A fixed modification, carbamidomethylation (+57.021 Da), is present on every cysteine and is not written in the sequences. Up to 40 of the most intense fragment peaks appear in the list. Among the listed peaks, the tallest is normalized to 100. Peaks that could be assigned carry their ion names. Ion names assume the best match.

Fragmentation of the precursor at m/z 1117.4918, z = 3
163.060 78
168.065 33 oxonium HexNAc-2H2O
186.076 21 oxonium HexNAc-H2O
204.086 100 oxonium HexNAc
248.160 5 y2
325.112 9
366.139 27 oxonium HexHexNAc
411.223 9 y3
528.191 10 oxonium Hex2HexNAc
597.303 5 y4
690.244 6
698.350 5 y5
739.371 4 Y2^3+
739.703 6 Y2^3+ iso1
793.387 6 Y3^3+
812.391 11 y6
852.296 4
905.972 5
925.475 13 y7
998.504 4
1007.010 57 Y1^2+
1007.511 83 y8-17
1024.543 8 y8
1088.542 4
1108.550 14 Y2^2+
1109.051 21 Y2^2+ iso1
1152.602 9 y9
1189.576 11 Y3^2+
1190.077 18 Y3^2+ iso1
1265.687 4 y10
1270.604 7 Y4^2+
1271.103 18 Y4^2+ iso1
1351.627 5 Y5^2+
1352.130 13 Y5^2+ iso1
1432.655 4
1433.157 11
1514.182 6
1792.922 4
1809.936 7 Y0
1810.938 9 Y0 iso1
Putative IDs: {"LN(HexNAc2Hex7)DTTLQVLNTWYTK": "90%"}
Modifications: an N-glycan of composition HexNAc2Hex7 on N2; Elemental formula: C140H224N22O71; Share of listed intensity explained: 80%; Bond coverage: 9 of 14; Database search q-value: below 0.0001; Measured neutral mass: 3349.454 Da; Stretches of unproven order: L1-T5, T14-K15

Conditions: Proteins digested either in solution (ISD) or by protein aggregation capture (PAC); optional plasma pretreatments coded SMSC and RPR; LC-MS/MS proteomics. Proteins were subjected to digestion with trypsin. For these spectra the fragmentation method was HCD.